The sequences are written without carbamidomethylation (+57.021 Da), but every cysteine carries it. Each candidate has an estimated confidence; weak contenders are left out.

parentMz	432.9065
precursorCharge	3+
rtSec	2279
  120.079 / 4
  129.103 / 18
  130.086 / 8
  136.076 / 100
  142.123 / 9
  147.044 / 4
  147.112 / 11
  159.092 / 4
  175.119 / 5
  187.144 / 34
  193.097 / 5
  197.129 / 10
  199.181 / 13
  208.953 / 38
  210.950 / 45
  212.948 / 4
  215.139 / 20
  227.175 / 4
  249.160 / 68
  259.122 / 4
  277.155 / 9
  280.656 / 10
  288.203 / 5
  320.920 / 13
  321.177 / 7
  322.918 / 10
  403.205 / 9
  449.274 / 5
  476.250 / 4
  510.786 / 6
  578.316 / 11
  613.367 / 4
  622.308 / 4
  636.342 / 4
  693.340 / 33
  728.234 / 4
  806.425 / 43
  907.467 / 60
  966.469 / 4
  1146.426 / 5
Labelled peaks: 147.112 is y1 +K, 321.177 is y3 +SS, 449.274 is y4 +K, 578.316 is y5 +E, 693.340 is y6 +D, 806.425 is y7 +L, 907.467 is y8 +T, 510.786 is y9++ +L, 277.155 is b2 +YL, 129.103 is y1-H2O, 130.086 is y1-NH3, 280.656 is y5-H2O++, 249.160 is a2, 187.144 is int. LT-CO, 197.129 is int. LT-H2O, 199.181 is int. LL-CO, 215.139 is int. LT, 227.175 is int. LL, 136.076 is Y immonium
Peptide: YLLTLDEKSSK
Certainty: almost certain
Precursor mass error: +0.3 ppm; Cleavages seen: 8 of 10; Protein's organism: Plasmodium falciparum; Measured neutral mass: 1295.698 Da; Order taken from the database: Y1-L2

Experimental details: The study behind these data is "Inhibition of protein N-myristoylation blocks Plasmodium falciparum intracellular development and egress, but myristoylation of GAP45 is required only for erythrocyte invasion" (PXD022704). The sample is from Plasmodium falciparum 3D7. Proteolysis was carried out with trypsin. Run on Q Exactive.